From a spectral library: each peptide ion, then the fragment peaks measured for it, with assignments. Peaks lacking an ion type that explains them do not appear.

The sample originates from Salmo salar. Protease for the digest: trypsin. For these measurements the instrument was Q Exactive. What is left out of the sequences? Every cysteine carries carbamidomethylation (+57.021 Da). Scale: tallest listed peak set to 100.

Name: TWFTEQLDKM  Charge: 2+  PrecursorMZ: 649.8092
260.139 | 100.00 a_2
278.153 | 16.78 y_2
288.134 | 64.31 b_2
359.155 | 15.50 internal TEQ
393.180 | 11.57 y_3
435.207 | 5.65 b_3
616.317 | 5.17 y_5-H2O
617.300 | 7.89 y_5-NH3
634.321 | 9.44 y_5
763.365 | 6.68 y_6
864.417 | 18.79 y_7
993.469 | 6.01 y_8-H2O
1011.481 | 42.48 y_8
Estimated confidence: almost certain, 99%